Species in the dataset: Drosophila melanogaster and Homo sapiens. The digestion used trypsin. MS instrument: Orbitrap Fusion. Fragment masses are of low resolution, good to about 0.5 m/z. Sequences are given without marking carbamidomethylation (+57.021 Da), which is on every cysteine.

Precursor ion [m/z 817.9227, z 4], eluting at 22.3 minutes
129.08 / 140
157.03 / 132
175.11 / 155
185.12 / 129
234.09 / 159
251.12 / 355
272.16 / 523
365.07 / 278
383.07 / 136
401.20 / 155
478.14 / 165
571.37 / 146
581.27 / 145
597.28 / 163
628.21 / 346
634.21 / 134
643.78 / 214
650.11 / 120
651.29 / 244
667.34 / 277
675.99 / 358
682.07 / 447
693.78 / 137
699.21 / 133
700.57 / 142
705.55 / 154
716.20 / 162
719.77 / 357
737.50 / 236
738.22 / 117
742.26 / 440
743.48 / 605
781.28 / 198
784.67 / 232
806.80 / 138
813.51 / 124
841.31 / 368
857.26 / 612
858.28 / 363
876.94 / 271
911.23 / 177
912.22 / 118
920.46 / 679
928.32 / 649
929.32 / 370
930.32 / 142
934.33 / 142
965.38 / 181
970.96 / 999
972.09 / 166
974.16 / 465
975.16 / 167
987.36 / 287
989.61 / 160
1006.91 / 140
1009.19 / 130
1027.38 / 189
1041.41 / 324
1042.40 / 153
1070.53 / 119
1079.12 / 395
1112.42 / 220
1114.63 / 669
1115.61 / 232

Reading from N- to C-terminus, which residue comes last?
R = arginine.

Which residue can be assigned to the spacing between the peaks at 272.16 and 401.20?
The distance between the peaks is 129.04, which fits the residue mass of glutamate (E), 129.04.

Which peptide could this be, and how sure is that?
LHNIRPPDAASEVKDSDTPIALADNGGLEPR (secure, 99%)

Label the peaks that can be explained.
y1-H2O 157.03, y1 175.11, b2 251.12, y2 272.16, b3 365.07, y3-H2O 383.07, y3 401.20, b4 478.14, y6 628.21, b5 634.21, b12 2+ 651.29, b19 3+ 682.07, b20 3+ 719.77, y7 742.26, b21 3+ 743.48, b22 3+ 781.28, y8 857.26, y8 isotope 858.28, y9 928.32, y9 isotope 929.32, b18 2+ 974.16, y29 3+ 1006.91, y10 1041.41, y10 isotope 1042.40, b20 2+ 1079.12, y11 1112.42, b21 2+ 1114.63

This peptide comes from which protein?
FI23914p1 (HIPP1, Q9VPB0, Drosophila melanogaster), residues 78 to 108; number of other genes with the same peptide: 2.

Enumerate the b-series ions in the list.
b2, b3, b4, b5, b12, b18, b19, b20, b21 and b22.